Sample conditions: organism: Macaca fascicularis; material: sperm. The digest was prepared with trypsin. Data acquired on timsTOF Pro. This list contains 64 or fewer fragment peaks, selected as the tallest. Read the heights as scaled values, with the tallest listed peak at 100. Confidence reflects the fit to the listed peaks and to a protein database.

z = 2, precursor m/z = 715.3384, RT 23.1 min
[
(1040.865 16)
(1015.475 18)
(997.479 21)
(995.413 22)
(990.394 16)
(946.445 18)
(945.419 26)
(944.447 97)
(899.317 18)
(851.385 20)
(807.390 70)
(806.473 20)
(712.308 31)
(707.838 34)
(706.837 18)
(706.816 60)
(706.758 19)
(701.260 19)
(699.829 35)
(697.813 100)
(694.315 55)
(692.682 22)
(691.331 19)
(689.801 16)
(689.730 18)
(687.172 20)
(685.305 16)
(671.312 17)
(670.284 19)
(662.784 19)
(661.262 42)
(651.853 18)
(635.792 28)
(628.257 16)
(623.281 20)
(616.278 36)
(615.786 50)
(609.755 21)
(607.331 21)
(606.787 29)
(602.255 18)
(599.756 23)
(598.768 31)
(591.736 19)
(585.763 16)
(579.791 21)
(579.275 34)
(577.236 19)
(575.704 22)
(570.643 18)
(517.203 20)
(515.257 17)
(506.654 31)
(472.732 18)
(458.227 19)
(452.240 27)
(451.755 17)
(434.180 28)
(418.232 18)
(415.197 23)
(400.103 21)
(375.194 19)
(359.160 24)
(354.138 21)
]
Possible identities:
* AQNTAHLDQFER, near certain, 99%
Theoretical neutral mass: 1428.6746 Da
Precursor error: -8.6 ppm
Measured neutral mass: 1428.662 Da
Order not shown by the fragments: A1-Q2, N3-T4, Q9-R12
Identified fragments:
y4	579.275
y5 +D	694.315
y6 +L	807.390
y7 +H	944.447
y7^2+	472.732
y8 +A	1015.475
y10^2+ +NT	615.786
b4	415.197
b6 +AH	623.281
b8 +LD	851.385
y8-18	997.479
y10-18^2+	606.787
y11-17^2+	671.312
precursor-17^2+	706.837